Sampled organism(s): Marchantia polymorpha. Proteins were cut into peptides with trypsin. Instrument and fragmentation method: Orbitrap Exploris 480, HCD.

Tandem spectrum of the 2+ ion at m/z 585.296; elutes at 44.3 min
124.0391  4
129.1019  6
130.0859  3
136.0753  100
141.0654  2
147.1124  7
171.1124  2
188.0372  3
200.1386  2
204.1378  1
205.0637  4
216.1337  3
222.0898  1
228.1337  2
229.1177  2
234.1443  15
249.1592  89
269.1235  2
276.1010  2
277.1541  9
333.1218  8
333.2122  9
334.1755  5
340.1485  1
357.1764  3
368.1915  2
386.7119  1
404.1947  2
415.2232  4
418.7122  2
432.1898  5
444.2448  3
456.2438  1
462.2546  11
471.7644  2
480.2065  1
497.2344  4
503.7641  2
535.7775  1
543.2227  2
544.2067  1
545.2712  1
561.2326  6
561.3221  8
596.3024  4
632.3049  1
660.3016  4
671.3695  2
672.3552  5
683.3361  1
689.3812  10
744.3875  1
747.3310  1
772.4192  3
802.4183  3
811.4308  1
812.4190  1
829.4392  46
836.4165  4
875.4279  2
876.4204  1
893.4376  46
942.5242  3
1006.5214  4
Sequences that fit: {"YIGM[+15.9949]QVEVSK": "99%"}
Formula: C51H84N12O17S; Calculated monoisotopic mass: 1168.5798 Da; Intensity explained: 88%; Protein's organism: Marchantia polymorpha
Annotated peaks:
124.0391  4 [n/a]
129.1019  6 [y1-H2O]
130.0859  3 [y1-NH3]
136.0753  100 [immonium Y]
141.0654  2 [n/a]
147.1124  7 [y1]
171.1124  2 [internal IG]
188.0372  3 [n/a]
200.1386  2 [internal QV-CO]
204.1378  1 [n/a]
205.0637  4 [internal GM[+15.9949]]
216.1337  3 [y2-H2O]
222.0898  1 [n/a]
228.1337  2 [internal QV]
229.1177  2 [internal VE]
234.1443  15 [y2]
249.1592  89 [a2]
269.1235  2 [n/a]
276.1010  2 [internal M[+15.9949]Q]
277.1541  9 [b2]
333.1218  8 [internal GM[+15.9949]Q]
333.2122  9 [y3]
334.1755  5 [b3]
340.1485  1 [n/a]
357.1764  3 [internal QVE]
368.1915  2 [n/a]
386.7119  1 [y7-CH4SO²⁺]
404.1947  2 [n/a]
415.2232  4 [n/a]
418.7122  2 [y7²⁺]
432.1898  5 [internal GM[+15.9949]QV]
444.2448  3 [y4-H2O]
456.2438  1 [internal QVEV]
462.2546  11 [y4]
471.7644  2 [y9-CH4SO²⁺]
480.2065  1 [n/a]
497.2344  4 [n/a]
503.7641  2 [y9²⁺]
535.7775  1 [n/a]
543.2227  2 [n/a]
544.2067  1 [n/a]
545.2712  1 [b5-CH4SO]
561.2326  6 [n/a]
561.3221  8 [y5]
596.3024  4 [n/a]
632.3049  1 [n/a]
660.3016  4 [n/a]
671.3695  2 [y6-H2O]
672.3552  5 [y6-NH3]
683.3361  1 [n/a]
689.3812  10 [y6]
744.3875  1 [n/a]
747.3310  1 [n/a]
772.4192  3 [y7-CH4SO]
802.4183  3 [n/a]
811.4308  1 [n/a]
812.4190  1 [n/a]
829.4392  46 [y8-CH4SO]
836.4165  4 [y7]
875.4279  2 [y8-H2O]
876.4204  1 [n/a]
893.4376  46 [y8]
942.5242  3 [y9-CH4SO]
1006.5214  4 [y9]